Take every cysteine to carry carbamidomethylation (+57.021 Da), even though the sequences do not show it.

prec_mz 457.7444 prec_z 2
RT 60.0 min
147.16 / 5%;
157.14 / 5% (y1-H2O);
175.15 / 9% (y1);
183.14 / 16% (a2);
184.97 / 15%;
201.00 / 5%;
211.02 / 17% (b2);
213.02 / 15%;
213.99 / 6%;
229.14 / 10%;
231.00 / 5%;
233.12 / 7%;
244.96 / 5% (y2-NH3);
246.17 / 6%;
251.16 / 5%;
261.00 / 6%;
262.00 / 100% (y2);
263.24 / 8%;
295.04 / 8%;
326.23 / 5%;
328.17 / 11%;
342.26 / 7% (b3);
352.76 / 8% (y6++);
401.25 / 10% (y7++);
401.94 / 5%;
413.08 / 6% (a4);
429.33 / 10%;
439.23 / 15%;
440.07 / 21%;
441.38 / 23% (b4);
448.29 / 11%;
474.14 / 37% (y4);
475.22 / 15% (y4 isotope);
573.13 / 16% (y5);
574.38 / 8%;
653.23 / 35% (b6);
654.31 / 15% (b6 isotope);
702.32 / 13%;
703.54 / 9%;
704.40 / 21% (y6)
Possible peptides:
#1 IPMVPDSR	99%
PTMs: none | Theoretical neutral mass: 913.4691 Da | Error: +5.6 ppm | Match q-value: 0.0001 | Species: Escherichia coli

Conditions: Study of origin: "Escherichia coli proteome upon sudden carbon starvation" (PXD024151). Material from Escherichia coli was analysed. Conditions of this sample: material: cells. For digestion, trypsin was used. Mass spectrometer LTQ Orbitrap Elite, fragmentation CID. Fragments were measured at unit resolution, so match them within 0.5 m/z.